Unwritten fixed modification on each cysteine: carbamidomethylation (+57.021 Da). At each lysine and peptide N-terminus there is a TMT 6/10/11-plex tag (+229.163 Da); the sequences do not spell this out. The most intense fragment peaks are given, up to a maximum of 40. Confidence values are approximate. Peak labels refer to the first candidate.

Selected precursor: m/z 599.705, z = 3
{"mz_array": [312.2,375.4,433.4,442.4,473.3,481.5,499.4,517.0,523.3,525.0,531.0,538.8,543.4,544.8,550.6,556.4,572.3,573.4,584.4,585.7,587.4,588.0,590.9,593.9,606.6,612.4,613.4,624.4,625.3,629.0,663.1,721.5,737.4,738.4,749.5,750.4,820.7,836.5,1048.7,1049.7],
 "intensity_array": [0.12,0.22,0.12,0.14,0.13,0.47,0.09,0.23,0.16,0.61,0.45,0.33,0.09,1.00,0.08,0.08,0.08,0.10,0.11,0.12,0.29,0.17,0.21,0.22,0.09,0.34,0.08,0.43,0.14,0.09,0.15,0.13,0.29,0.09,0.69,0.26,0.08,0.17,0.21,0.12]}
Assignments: b11(3+) 544.8 | b5 749.5 | y7(2+) 525.0 | b7(2+) 481.5 | b8(2+) 531.0 | y3 624.4 | b4 612.4 | y4 737.4 | b9(2+) 587.4 | b5+i 750.4 | b5(2+) 375.4 | y7 1048.7 | y5 836.5 | y2 523.3 | y3+i 625.3 | a5 721.5 | y7+i 1049.7 | a4 or y8-H2O(2+) 584.4 | b3 499.4 | b10-H2O(2+) 629.0 | y4+i 738.4 | b4+i 613.4
Best match: LGVLHPDVITKF
Estimated confidence: confident
Modifications: only the fixed ones; Molecular formula: C80[13C]8H143N17[15N]2O20; Monoisotopic mass: 1796.0966 Da; Share of listed intensity explained: 72%; Cleavages seen: 8 of 11; Observed mass: 1796.093 Da; Peptide ends: one end was not made by the enzyme; Order not shown by the fragments: L1-V3, P6-D7

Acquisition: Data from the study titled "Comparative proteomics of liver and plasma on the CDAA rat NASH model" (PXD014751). Sample origin: Rattus norvegicus. Experimental condition: strain: Han Wistar (RjHan:WI); time: 12 weeks on diet; diet: CDAA and CSAA animals mixed in one TMT plex. Cleavage enzyme: trypsin. The mass spectrometer used was Orbitrap Fusion Lumos, with CID as the fragmentation method. The fragment scans are low resolution (about ±0.5 m/z).